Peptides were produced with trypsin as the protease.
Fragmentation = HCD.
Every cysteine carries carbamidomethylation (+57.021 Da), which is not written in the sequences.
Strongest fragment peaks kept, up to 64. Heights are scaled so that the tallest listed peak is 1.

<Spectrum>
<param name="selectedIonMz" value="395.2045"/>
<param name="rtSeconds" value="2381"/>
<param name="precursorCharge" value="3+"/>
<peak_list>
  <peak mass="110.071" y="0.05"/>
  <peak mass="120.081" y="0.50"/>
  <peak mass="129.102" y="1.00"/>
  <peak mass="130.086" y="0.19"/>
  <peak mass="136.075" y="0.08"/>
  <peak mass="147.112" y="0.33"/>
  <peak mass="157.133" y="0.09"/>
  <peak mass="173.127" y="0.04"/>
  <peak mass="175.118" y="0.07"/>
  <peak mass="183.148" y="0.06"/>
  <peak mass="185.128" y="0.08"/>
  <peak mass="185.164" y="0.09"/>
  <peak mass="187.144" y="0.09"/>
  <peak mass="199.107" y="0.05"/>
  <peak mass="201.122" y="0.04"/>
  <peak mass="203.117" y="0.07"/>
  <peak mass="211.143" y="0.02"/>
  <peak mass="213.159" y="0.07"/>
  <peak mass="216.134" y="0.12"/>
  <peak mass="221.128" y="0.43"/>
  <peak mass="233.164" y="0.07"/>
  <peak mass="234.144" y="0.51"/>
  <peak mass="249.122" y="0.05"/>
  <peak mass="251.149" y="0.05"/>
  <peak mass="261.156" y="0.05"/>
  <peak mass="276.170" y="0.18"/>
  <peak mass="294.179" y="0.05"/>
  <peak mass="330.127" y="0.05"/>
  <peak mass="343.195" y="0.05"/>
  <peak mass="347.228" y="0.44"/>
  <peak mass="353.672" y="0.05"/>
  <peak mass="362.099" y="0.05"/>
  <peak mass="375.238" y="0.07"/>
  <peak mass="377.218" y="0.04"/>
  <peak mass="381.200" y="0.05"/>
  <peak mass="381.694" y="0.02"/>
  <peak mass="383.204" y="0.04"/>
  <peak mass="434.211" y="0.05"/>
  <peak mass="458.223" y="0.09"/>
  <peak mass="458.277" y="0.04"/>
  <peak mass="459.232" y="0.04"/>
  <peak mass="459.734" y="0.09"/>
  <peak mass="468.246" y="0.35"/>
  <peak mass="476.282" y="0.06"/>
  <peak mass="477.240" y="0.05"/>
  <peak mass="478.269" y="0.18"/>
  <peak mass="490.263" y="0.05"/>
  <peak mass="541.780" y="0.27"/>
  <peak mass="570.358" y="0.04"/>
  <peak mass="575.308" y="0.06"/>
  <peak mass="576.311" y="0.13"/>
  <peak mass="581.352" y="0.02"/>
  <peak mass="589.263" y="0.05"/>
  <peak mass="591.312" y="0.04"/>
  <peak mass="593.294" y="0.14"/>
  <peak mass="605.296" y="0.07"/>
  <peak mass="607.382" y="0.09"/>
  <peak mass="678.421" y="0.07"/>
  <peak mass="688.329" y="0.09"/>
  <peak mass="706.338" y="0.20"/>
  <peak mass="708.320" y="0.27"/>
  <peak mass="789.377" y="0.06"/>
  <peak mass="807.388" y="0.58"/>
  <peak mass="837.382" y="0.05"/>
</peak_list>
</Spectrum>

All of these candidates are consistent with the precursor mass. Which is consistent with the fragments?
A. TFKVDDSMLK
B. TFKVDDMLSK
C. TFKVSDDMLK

Choice B (TFKVDDMLSK). The number of matched b and y ions is 13 for A, 16 for B and 8 for C.

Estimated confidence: 99%
What each peak is:
129.102: y1-18
807.388: y7
234.144: y2
120.081: immonium F
347.228: y3
221.128: a2
468.246: y8^2
147.112: y1
708.320: y6
541.780: y9^2
706.338: b6
130.086: y1-17
478.269: y4
276.170: int FK
593.294: y5
216.134: y2-18
458.223: int KVDD
459.734: y8-17^2
688.329: b6-18
375.238: int FKV
476.282: b4
789.377: y7-18
353.672: b6^2
249.122: b2
837.382: b7
343.195: int KVD
330.127: int VDD
490.263: int FKVD
362.099: int DDM
201.122: int LS
591.312: b5
458.277: b4-18
377.218: b3
173.127: int LS-28